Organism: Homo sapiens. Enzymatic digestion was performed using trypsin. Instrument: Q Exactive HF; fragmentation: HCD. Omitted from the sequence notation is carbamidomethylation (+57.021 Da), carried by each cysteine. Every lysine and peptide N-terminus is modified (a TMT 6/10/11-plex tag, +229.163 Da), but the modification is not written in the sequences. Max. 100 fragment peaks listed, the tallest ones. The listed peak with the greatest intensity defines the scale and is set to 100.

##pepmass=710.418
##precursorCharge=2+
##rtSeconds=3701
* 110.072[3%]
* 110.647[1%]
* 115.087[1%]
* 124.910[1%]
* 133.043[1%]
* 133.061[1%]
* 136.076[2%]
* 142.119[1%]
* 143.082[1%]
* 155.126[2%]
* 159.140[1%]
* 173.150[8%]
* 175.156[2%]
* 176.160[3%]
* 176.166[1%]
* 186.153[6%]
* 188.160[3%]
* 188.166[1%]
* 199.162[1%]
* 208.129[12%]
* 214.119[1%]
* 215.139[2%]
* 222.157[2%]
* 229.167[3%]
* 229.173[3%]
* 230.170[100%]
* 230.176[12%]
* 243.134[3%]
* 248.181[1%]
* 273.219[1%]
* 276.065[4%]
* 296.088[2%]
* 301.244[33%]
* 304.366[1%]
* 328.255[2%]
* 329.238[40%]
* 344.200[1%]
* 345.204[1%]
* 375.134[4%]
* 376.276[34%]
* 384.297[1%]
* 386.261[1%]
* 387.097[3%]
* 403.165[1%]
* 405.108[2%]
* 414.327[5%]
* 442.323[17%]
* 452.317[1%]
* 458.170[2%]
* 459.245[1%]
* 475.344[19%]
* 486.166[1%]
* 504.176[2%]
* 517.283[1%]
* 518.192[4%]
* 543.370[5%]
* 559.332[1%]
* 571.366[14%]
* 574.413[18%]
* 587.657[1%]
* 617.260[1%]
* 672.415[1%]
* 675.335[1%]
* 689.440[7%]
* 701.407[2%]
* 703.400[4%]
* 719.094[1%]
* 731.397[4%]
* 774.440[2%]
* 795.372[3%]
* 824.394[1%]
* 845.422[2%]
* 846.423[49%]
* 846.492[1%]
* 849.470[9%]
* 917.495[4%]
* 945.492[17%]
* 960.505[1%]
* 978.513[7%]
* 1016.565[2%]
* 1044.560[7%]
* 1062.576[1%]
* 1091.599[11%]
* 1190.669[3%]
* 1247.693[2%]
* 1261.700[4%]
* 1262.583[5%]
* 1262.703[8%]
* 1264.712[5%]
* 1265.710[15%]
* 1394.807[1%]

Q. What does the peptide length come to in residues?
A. 8 residues long.

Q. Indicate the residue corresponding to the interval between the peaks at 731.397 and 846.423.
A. Spacing 115.026 -> aspartate (D), residue mass 115.027.

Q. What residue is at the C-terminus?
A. The residue is lysine (K).

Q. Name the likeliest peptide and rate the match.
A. VIECDVVK
Assignment confidence: firm, 99%
Lower-ranked matches: none in contention

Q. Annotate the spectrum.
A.
* 376.276 = y1
* 475.344 = y2
* 574.413 = y3
* 689.440 = y4
* 849.470 = y5
* 978.513 = y6
* 1091.599 = y7
* 329.238 = b1
* 442.323 = b2
* 571.366 = b3
* 731.397 = b4
* 846.423 = b5
* 945.492 = b6
* 1044.560 = b7
* 672.415 = y4-NH3
* 960.505 = y6-H2O
* 301.244 = a1
* 414.327 = a2
* 543.370 = a3
* 703.400 = a4
* 917.495 = a6
* 1016.565 = a7
* 701.407 = parent-H2O 2+
* 215.139 = int. IE-CO
* 243.134 = int. IE
* 276.065 = int. CD
* 375.134 = int. CDV
* 387.097 = int. ECD-H2O
* 403.165 = int. IEC
* 405.108 = int. ECD
* 504.176 = int. ECDV
* 518.192 = int. IECD
* 133.043 = C(cam) immonium
* 230.170 = tag ion

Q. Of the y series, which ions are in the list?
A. y1, y2, y3, y4, y5, y6 and y7.